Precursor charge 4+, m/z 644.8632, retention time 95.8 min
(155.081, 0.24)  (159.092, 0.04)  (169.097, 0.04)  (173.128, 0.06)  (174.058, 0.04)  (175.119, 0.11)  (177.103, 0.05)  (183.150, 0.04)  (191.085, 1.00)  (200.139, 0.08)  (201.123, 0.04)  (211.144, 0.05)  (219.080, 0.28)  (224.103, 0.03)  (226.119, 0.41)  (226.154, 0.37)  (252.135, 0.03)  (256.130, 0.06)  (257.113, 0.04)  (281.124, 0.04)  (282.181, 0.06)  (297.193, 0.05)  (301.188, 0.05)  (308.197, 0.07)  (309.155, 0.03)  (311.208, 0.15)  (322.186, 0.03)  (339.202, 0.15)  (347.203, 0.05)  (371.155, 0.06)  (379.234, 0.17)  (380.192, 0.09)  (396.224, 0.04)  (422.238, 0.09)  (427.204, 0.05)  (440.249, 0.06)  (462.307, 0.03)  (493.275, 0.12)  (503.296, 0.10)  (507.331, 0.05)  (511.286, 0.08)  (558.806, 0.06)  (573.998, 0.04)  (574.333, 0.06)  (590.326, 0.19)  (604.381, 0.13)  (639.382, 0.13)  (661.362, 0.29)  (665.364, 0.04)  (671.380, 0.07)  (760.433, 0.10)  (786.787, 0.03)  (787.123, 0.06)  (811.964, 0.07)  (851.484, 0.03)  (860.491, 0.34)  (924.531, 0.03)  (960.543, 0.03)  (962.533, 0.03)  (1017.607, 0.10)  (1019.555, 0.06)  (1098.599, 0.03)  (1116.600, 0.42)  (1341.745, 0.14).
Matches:
* M[Oxidation]APGALTAKPPLAPKPGTTVASGVTAR	99%
Molecular formula: C113H194N32O34S
Intensity explained: 88%
Labelled peaks:
b2-CH4SO: 155.081
AP internal: 169.097
TV-CO internal: 173.128
y1: 175.119
PL-CO internal: 183.150
a2: 191.085
AK internal: 200.139
TV internal: 201.123
PL internal: 211.144
b2: 219.080
APG internal: 226.119
KP internal: 226.154
b3-CH4SO: 252.135
PGT internal: 256.130
PLA internal: 282.181
AKP internal: 297.193
TAK internal: 301.188
PPL internal: 308.197
b4-CH4SO: 309.155
PGAL internal: 339.202
y3: 347.203
PPLA internal: 379.234
b5-CH4SO: 380.192
y9-H2O 2+: 422.238
PGALT internal: 440.249
b6-CH4SO: 493.275
y5: 503.296
PLAPK internal: 507.331
PGALTA internal: 511.286
y12 2+: 558.806
y18 3+: 573.998
y18 3+ M+1: 574.333
y6: 590.326
PPLAPK internal: 604.381
y7: 661.362
b8-CH4SO: 665.364
y14 2+: 671.380
y8: 760.433
y25 3+: 786.787
y25 3+ M+1: 787.123
y17 2+: 811.964
y18-H2O 2+: 851.484
y18 2+: 860.491
y19 2+: 924.531
y10: 962.533
y11: 1019.555
y12-H2O: 1098.599
y12: 1116.600
y14: 1341.745

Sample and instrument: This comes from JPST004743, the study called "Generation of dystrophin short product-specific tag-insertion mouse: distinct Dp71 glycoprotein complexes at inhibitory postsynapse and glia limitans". The biological source of the sample is Mus musculus. For digestion, trypsin was used. These are HCD spectra acquired on Q Exactive.